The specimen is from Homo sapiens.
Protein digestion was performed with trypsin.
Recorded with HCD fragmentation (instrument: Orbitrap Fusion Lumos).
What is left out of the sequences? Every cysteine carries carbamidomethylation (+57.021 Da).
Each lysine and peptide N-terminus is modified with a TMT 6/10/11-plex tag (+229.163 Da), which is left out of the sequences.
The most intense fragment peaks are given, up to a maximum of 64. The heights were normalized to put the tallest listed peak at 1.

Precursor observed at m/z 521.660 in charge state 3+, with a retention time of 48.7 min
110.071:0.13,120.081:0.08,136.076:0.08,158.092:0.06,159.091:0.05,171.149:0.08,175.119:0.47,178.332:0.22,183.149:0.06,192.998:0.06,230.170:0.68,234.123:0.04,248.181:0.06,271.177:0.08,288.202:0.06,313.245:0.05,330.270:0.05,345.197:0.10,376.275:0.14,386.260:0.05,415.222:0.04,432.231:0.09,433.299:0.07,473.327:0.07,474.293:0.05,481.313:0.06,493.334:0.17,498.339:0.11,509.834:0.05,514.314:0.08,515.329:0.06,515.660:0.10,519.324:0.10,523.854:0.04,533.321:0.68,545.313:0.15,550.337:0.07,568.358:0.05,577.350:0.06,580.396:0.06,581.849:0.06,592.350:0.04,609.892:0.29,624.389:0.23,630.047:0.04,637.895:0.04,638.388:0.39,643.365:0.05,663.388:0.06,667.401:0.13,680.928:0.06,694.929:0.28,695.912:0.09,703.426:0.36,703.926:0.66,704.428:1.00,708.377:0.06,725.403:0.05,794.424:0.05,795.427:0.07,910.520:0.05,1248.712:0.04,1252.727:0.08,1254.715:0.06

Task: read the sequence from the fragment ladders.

The precursor at m/z 521.660, charge 3+, has a neutral mass of 1561.958 Da.

y ions in order from the C-terminus, measured from water plus a proton (19.018):
y1 175.119: +156.101 = R
y2 288.202: +113.083 = L/I
y4 498.339: +210.137 = a mass that would fit L/I + P
Subtracting the last y ion from MH+: 1064.63 = an unresolved gap

b ladder from the N-terminus, baseline proton = 1.007:
b1 345.197: +344.190 = D with the terminal +229.16
b2 432.231: +87.034 = S
b3 545.313: +113.082 = L/I
b4 708.377: +163.064 = Y

The complement of y 498.339 lies 357.26 from b 708.377: K(+229.16)

The steps fix DSLYK(210.137 Da)LR, where a mass stands for residues that they leave open. L is written for L/I.

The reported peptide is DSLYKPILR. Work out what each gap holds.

- PI: calculated 210.137, observed 210.137
The whole peptide comes to 1561.960 Da, against 1561.958 measured.

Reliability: 99%
Marked peaks: 136.076 immonium Y, 158.092 y1-NH3, 175.119 y1, 230.170 whole tag, 271.177 y2-NH3, 288.202 y2, 345.197 b1, 432.231 b2, 481.313 y4-NH3, 498.339 y4, 509.834 y6(2+), 515.660 p-H2O(3+), 533.321 b5(2+), 545.313 b3, 581.849 b6(2+), 609.892 y8(2+), 638.388 b7(2+), 694.929 b8(2+), 708.377 b4